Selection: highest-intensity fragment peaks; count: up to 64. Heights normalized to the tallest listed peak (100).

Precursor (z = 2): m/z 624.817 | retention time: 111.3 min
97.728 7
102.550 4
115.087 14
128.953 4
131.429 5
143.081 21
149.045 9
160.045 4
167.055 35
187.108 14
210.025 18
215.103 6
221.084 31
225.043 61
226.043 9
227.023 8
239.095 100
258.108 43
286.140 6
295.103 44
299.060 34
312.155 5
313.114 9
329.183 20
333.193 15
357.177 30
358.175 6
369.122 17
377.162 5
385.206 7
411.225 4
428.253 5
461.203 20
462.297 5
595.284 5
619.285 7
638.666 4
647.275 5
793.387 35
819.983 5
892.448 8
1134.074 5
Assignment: AADVVPTFDWK
Estimated confidence: secure, 99%
Not ruled out: none in contention
Modified residues: none
Elemental formula: C59H85N13O17
Theoretical neutral mass: 1247.6186 Da
Backbone bonds with an ion: 6 of 10
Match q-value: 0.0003
Protein's organism: Chlamydomonas reinhardtii
Order not shown by the fragments: P6-T7, F8-D9, W10-K11
Fragment ions:
- a2, 115.087
- b2, 143.081
- b3, 258.108
- int(ADV), 286.140
- a4, 329.183
- y2, 333.193
- b4, 357.177
- int(ADVV), 385.206
- int(DVVP), 411.225
- int(PTFD), 461.203
- y4, 595.284
- y6, 793.387
- y7, 892.448

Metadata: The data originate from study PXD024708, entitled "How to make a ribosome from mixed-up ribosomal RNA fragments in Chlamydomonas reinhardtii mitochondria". Material from Chlamydomonas reinhardtii was analysed. The protease here was trypsin. Instrument used: Q Exactive.